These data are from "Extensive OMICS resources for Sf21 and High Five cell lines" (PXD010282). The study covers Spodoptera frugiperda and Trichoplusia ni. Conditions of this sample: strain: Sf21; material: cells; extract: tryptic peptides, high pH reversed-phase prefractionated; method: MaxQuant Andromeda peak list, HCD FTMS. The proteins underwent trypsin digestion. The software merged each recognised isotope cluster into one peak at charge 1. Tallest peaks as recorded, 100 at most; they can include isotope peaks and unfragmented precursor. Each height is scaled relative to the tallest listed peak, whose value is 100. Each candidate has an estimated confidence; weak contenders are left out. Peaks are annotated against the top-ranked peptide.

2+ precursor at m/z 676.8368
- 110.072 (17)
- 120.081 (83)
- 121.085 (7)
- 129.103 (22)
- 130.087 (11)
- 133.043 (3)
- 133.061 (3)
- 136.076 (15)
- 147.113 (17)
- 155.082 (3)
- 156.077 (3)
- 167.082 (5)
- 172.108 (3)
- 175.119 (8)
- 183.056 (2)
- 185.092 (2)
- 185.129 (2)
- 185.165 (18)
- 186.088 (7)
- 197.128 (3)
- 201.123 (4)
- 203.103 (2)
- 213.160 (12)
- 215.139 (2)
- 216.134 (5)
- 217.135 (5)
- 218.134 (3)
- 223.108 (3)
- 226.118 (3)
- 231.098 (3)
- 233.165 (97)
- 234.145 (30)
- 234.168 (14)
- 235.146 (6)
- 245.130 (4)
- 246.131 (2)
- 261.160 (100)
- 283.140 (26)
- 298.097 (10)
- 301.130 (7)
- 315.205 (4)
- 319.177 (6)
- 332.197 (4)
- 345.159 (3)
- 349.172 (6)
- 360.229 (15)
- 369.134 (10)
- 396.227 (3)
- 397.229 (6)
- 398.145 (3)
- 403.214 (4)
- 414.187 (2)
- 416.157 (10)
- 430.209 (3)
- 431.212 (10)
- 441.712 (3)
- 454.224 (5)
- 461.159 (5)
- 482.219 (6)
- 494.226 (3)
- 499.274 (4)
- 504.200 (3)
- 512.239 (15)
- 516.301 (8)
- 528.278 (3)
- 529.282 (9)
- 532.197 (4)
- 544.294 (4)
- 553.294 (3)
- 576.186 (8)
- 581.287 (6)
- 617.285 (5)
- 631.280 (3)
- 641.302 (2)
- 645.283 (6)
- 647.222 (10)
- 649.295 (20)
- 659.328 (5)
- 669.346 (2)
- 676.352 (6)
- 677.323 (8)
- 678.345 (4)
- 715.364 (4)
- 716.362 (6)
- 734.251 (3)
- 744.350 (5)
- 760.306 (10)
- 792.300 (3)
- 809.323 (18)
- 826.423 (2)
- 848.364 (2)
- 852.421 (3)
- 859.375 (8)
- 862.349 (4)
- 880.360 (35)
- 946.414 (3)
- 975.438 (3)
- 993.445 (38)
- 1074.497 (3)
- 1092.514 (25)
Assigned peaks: 147.113 is y1, 234.145 is y2, 349.172 is y3, 512.239 is y4, 649.295 is y5, 809.323 is y6, 880.360 is y7, 993.445 is y8, 1092.514 is y9, 261.160 is b2, 360.229 is b3, 129.103 is y1-H2O, 130.087 is y1-NH3, 216.134 is y2-H2O, 494.226 is y4-H2O, 631.280 is y5-H2O, 792.300 is y6-NH3, 862.349 is y7-H2O, 975.438 is y8-H2O, 1074.497 is y9-H2O, 233.165 is a2, 185.129 is LA internal, 185.165 is LV-CO internal, 213.160 is LV internal, 298.097 is C[Carbamidomethyl]H internal, 301.130 is HY internal, 345.159 is LAC[Carbamidomethyl] internal, 369.134 is AC[Carbamidomethyl]H internal, 416.157 is HYD internal, 461.159 is C[Carbamidomethyl]HY internal, 482.219 is LAC[Carbamidomethyl]H internal, 532.197 is AC[Carbamidomethyl]HY internal, 576.186 is C[Carbamidomethyl]HYD internal, 110.072 is H immonium, 120.081 is F immonium, 133.043 is C(cam) immonium, 136.076 is Y immonium, 121.085 is F immonium M+1, 234.168 is a2 M+1, 235.146 is y2 M+1
Likeliest peptide: FLVLAC[Carbamidomethyl]HYDSK, very high, 99%
Chemical formula: C62H93N15O17S
Precursor error: -0.3 ppm
Bonds covered: 9 of 10
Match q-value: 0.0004
Neutral mass: 1351.659 Da
Order taken from the database: F1-L2